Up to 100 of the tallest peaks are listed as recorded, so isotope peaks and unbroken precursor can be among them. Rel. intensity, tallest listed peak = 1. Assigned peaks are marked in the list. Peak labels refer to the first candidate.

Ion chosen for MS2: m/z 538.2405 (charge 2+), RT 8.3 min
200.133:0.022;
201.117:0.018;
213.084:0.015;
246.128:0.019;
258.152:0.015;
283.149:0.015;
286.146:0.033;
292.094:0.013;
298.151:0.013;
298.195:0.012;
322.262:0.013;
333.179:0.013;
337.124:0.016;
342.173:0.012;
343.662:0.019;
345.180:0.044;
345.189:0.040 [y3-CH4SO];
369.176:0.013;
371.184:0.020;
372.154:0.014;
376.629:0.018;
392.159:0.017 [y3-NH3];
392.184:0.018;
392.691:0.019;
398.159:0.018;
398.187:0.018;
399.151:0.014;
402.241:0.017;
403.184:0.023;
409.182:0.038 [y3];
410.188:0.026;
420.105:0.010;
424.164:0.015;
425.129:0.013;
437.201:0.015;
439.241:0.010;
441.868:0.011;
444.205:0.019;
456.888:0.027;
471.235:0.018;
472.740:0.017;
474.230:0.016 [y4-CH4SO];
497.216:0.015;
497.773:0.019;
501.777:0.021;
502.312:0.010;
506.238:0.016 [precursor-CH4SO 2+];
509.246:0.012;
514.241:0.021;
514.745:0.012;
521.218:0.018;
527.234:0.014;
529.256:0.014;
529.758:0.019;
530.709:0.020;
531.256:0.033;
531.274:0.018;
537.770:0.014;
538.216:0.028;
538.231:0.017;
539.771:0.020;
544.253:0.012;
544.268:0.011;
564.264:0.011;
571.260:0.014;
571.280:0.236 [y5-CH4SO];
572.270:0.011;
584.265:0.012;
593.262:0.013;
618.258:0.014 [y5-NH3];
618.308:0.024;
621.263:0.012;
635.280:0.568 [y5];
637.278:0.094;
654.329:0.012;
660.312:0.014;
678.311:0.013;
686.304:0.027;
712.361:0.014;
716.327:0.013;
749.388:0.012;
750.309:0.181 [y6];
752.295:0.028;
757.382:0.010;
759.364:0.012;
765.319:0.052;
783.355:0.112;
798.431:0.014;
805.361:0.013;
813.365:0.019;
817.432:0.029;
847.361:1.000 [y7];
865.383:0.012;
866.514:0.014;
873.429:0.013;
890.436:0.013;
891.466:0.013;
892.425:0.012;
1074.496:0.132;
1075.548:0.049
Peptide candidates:
1. EVPDPESM(+15.99)R (confidence 90%)
Monoisotopic mass: 1074.4652 Da; Precursor mass error: +1.2 ppm; Share of listed intensity explained: 53%; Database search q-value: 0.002; Neutral mass: 1074.466 Da; Residues the ladder does not order: E1-V2, P5-E6, S7-R9

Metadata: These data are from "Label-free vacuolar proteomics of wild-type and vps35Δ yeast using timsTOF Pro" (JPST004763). The biological source of the sample is Saccharomyces cerevisiae. Sample conditions: strain: BY4741; material: isolated vacuoles; genotype: wild type; time: stationary phase. The protease used was trypsin. Instrument = timsTOF Pro.